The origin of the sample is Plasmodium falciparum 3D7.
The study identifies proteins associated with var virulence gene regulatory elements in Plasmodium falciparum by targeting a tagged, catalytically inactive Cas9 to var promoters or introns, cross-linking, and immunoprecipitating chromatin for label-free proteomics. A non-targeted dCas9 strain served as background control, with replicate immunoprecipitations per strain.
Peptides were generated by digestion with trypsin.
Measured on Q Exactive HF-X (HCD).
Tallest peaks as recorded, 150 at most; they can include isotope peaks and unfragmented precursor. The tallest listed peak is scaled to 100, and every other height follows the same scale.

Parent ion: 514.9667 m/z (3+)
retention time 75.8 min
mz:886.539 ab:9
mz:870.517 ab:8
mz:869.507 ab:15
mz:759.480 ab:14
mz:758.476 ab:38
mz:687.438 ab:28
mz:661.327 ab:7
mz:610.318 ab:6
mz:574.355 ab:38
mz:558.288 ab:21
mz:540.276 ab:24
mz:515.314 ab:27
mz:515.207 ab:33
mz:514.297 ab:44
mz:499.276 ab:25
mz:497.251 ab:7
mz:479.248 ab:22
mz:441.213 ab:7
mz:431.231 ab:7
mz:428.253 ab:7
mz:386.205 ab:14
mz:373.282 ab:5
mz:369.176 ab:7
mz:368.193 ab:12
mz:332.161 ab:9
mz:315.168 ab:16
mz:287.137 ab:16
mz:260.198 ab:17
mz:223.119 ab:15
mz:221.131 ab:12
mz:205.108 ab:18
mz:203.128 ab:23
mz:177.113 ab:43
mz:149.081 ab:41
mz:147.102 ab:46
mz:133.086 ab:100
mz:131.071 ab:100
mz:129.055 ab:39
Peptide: TANVTAVQAISNILK
Match confidence: secure
Competing matches: n/a
Formula: C67H119N19O22 | Precursor mass error: +0.4 ppm | Bonds covered: 9 of 14 | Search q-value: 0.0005 | Source protein: T-complex protein 1 subunit alpha (PF3D7_1132200, Q8II43) | Taxon: Plasmodium falciparum | Order taken from the database: T1-N3, T5-A6, S11-N12, L14-K15
Peak assignments: 260.198 (y2); 287.137 (b3); 315.168 (internal NVT); 368.193 (b4-H2O); 369.176 (b4-NH3); 373.282 (y3); 386.205 (b4); 428.253 (internal ISNI); 540.276 (b6-H2O); 558.288 (b6); 574.355 (y5); 687.438 (y6); 758.476 (y7); 759.480 (y7 13C); 869.507 (y8-NH3); 870.517 (y8-NH3 13C); 886.539 (y8)